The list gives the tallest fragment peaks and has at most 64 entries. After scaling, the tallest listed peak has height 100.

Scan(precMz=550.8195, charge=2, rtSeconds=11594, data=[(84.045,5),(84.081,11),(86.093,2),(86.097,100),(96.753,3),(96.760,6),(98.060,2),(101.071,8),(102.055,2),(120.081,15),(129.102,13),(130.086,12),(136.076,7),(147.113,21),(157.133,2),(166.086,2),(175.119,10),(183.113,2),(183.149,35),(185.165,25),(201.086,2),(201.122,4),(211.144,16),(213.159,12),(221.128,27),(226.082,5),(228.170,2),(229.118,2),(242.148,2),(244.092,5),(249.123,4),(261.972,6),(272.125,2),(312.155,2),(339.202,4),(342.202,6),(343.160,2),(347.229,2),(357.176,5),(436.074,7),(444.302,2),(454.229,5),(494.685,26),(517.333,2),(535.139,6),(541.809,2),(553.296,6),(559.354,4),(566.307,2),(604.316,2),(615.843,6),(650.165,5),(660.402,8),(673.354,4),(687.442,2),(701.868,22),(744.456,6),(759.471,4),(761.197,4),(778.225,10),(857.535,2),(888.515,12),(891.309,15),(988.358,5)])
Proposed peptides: {"QDIGGLGISIK": "firm, 99%"}
Modifications: none
Chemical formula: C48H85N13O16
Calculated monoisotopic mass: 1099.6237 Da
Precursor error: +0.7 ppm
Explained intensity: 36%
Bond coverage: 6 of 10
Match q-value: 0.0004
From protein: PDZ domain-containing protein (TRIADDRAFT_24172, B3RV62)
Observed mass: 1099.624 Da
Assigned peaks: 86.097 [imm(L/I)], 147.113 [y1], 129.102 [y1-18], 130.086 [y1-17], 84.081 [imm(K-17)], 101.071 [a1], 744.456 [y8], 357.176 [b3], 84.045 [imm(Q-17)], 226.082 [b2-18], 244.092 [b2], 541.809 [precursor-18(2+)], 857.535 [y9], 343.160 [internal-DIGG], 687.442 [y7], 347.229 [y3], 517.333 [y5]
Probably co-isolated: IVEVTSALLR [z=2] - 175.119 [y1], 213.159 [b2], 342.202 [b3], 559.354 [y5], 660.402 [y6], 759.471 [y7], 888.515 [y8]

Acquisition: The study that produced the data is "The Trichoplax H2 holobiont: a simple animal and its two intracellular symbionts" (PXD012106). Sample organism: Trichoplax sp. H2. The sample: material: whole animals. The digest was prepared with trypsin. Acquired on Q Exactive with HCD.